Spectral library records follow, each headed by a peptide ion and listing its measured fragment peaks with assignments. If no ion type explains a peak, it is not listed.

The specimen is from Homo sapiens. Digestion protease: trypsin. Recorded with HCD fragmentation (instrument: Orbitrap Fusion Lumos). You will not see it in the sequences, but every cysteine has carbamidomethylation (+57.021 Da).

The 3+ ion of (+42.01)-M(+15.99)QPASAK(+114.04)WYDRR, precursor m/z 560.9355
{162.058, 5} [a1] {175.119, 6} [y1] {190.053, 41} [b1] {331.221, 18} [y2] {539.602, 7} [precursor-CH4SO+++] {598.302, 7} [y8++]
{633.819, 18} [y9++] {673.338, 7} [y10-H2O++] {682.348, 100} [y10++] {737.372, 17} [y11-H2O++] {737.866, 47} [y11-NH3++] {746.377, 60} [y11++]
Confidence in the match: confident, 99%

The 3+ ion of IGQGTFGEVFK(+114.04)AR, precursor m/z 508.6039
{143.118, 8} [a2] {171.113, 9} [b2] {175.119, 13} [y1] {187.071, 8} [internal GE] {246.156, 19} [y2] {488.295, 38} [y3]
{489.284, 13} [internal VFK(+114.04)] {635.363, 100} [y4] {734.432, 36} [y5] {863.469, 18} [y6] {920.495, 46} [y7] {1067.572, 16} [y8]
{1225.633, 16} [y10]
Confidence in the match: confident, 99%

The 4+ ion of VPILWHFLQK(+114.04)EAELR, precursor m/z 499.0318
{159.091, 8} [imm. W] {169.133, 14} [a2] {175.118, 19} [y1] {183.149, 100} [internal PI-CO] {197.128, 8} [b2] {211.144, 48} [internal PI]
{285.134, 9} [internal HF] {288.203, 64} [y2] {324.145, 17} [internal WH] {324.228, 11} [internal PIL] {417.246, 39} [y3] {437.229, 17} [internal LWH]
{474.265, 13} [y14++++] {474.516, 8} [y14++++ isotope] {485.263, 9} [y7-H2O++] {488.283, 98} [y4] {561.978, 9} [y12+++] {584.301, 16} [internal LWHF]
{599.316, 11} [y5-H2O] {617.326, 61} [y5] {632.019, 18} [y14+++] {647.369, 17} [internal PILWH] {692.871, 36} [y10++] {693.374, 37} [y10++ isotope]
{785.920, 27} [y11++] {786.417, 31} [y11++ isotope] {794.437, 11} [internal PILWHF] {833.943, 10} [y12-NH3++] {842.454, 52} [y12++] {859.463, 32} [y6]
{898.997, 15} [y13++] {987.524, 32} [y7] {1100.606, 26} [y8] {1247.672, 29} [y9]
Confidence in the match: confident, 99%